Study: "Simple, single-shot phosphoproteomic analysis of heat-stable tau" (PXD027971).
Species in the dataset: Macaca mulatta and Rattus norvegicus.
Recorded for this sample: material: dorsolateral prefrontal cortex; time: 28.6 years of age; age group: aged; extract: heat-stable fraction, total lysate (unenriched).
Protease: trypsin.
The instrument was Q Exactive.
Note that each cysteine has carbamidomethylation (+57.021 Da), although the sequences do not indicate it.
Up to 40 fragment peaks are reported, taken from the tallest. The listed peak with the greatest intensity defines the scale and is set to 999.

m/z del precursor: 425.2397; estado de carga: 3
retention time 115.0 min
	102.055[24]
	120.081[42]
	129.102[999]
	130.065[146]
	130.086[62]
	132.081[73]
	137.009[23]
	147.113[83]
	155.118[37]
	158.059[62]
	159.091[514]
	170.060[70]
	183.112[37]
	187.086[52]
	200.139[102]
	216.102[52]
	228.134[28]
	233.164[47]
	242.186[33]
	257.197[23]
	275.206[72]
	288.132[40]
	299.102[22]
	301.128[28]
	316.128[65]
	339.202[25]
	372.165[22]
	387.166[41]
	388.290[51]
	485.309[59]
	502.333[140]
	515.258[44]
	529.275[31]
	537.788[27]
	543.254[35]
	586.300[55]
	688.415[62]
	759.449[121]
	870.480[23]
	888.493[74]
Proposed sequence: AKWEAWNLKK - near certain
PTMs: none; Theoretical neutral mass: 1272.6979 Da; Share of listed intensity explained: 81%; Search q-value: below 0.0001; Neutral mass: 1272.697 Da
Peak identities:
ion	m/z
y_1-H2O	129.102
immonium W	159.091
y_4	502.333
y_6	759.449
b_2	200.139
y_1	147.113
y_7	888.493
y_2	275.206
int WE	316.128
y_1-NH3	130.086
y_5	688.415
y_4-NH3	485.309
b_5	586.300
y_3	388.290
b_4	515.258
int WEA	387.166
int WE-CO	288.132
b_2-NH3	183.112
int LK	242.186
y_8-NH3++	529.275
int NL	228.134
int WN	301.128
y_8++	537.788
immonium E	102.055
y_7-H2O	870.480
y_2-H2O	257.197
int AWN	372.165